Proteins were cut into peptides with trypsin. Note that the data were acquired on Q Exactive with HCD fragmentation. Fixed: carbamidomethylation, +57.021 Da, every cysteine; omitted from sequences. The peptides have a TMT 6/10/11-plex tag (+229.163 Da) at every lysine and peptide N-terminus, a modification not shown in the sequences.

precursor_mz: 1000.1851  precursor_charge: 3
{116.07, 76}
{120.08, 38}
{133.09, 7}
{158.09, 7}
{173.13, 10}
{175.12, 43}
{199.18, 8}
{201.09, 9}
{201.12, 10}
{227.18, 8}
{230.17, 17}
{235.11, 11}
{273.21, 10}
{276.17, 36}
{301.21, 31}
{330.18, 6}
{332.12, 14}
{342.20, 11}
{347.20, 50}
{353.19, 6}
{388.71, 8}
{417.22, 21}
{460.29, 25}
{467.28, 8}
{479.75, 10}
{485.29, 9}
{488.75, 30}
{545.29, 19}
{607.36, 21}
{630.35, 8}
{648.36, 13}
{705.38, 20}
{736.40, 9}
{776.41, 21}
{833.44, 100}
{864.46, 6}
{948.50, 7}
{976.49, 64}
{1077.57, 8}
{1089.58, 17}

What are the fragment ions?
b7 = 833.44, b8 = 976.49, y3 = 347.20, y1 = 175.12, imm(F) = 120.08, y2 = 276.17, b1 = 301.21, y4 = 460.29, y5 = 607.36, b6 = 776.41, b5 = 705.38, cleaved tag = 230.17, b9 = 1089.58, b4 = 648.36, internal-LLD = 342.20, internal-FS = 235.11, internal-SL-CO = 173.13, a1 = 273.21, internal-SL = 201.12, internal-GE(me) = 201.09, b3 = 485.29, y6 = 736.40, b3-H2O = 467.28, internal-LL = 227.18, y9 = 1077.57, b4-H2O = 630.35, internal-LL-CO = 199.18, a8 = 948.50, y1-NH3 = 158.09, y7 = 864.46, y3-NH3 = 330.18

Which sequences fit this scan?
APSYGAGE(me)LLDFSLADAVNQEFLATR
How sure: probable

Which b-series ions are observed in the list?
b1, b3, b4, b5, b6, b7, b8 and b9.

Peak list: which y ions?
y1, y2, y3, y4, y5, y6, y7 and y9.

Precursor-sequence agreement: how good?
Calculated m/z: 1000.1835; error: +1.6 ppm.